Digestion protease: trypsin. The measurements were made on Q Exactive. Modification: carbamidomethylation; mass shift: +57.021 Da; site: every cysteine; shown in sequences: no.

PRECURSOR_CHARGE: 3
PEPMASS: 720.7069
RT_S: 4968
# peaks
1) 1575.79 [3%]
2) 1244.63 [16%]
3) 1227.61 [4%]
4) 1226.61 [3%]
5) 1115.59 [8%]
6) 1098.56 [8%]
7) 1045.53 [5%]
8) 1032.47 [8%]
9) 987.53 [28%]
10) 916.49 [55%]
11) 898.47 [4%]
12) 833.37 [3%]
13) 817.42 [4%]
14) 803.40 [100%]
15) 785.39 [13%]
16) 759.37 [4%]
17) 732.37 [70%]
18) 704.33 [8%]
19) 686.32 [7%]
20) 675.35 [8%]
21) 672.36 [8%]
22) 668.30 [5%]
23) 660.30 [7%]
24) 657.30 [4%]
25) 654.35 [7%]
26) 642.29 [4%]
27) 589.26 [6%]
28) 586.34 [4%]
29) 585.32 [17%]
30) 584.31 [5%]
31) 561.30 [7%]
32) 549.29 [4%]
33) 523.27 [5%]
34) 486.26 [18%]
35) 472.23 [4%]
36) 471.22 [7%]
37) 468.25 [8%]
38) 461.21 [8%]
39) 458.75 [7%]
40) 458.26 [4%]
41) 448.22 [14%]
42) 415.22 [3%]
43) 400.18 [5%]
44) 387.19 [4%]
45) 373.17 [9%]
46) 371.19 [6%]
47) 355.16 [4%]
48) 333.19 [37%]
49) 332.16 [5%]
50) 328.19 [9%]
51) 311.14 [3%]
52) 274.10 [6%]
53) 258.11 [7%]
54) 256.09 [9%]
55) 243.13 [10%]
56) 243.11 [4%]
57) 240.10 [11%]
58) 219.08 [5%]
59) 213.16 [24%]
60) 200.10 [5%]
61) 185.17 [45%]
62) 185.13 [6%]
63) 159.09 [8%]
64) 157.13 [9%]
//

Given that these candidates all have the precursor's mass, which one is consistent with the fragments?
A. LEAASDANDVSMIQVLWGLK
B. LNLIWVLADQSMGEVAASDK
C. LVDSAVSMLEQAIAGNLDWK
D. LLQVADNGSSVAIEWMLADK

(C)
For the b and y ions, the match counts are 2 for A, 0 for B, 19 for C and 2 for D.

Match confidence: very strong, 99%
Explained peaks:
157.13  internal AI-CO
159.09  W immonium
185.13  internal AI
185.17  a2
200.10  internal QA
213.16  b2
219.08  internal SM
240.10  internal EQ-H2O
243.11  internal AGN
243.13  internal LE
256.09  internal DSA-H2O
258.11  internal EQ
274.10  internal DSA
328.19  b3
332.16  internal SML
333.19  y2
371.19  internal LEQ
373.17  internal VDSA
400.18  internal GNLD
415.22  b4
448.22  y3
458.26  a5
458.75  y8++
461.21  internal SMLE
468.25  b5-H2O
486.26  b5
549.29  y10-H2O++
561.30  y4
585.32  b6
654.35  b7-H2O
672.36  b7
675.35  y5
732.37  y6
785.39  b8-H2O
803.40  b8
898.47  b9-H2O
916.49  b9
987.53  y9
1045.53  b10
1098.56  y10-NH3
1115.59  y10
1226.61  b12-H2O
1227.61  b12-H2O isotope
1244.63  b12
1575.79  y14